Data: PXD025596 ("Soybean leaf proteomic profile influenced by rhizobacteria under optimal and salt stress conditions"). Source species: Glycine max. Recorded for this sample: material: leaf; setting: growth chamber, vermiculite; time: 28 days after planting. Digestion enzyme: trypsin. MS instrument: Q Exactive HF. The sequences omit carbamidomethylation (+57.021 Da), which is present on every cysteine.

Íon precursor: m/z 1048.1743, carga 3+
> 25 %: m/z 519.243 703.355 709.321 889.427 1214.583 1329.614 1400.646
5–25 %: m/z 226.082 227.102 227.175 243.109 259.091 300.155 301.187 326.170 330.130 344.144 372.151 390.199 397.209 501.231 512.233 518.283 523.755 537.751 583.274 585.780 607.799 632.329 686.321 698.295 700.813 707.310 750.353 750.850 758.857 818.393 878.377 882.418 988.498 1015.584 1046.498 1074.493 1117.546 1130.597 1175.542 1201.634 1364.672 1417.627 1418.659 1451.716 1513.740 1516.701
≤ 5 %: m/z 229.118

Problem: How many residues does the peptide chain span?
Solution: The peptide has 29 residues.

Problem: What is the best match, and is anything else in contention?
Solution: NQEPHTNGPVLDDVLLADPEVADAIENEK
Posterior probability: 0.99

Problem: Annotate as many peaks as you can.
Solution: 226.082 b(2)-NH3, 227.102 internal EP, 227.175 internal LL, 229.118 internal LD, 243.109 b(2), 300.155 internal LAD, 326.170 internal PEV, 330.130 internal DDV, 344.144 internal LDD, 372.151 b(3), 390.199 y(3), 397.209 internal LADP, 501.231 y(4)-H2O, 512.233 internal PEVAD, 519.243 y(4), 537.751 b(10) 2+, 583.274 internal PEVADA, 585.780 b(11)-NH3 2+, 607.799 y(11) 2+, 632.329 y(5), 700.813 b(13)-NH3 2+, 703.355 y(6), 707.310 b(6), 709.321 b(13) 2+, 758.857 b(14) 2+, 818.393 y(7), 878.377 b(8), 889.427 y(8), 988.498 y(9), 1046.498 a(10), 1074.493 b(10), 1117.546 y(10), 1214.583 y(11), 1329.614 y(12), 1400.646 y(13), 1417.627 b(13), 1513.740 y(14), 1516.701 b(14)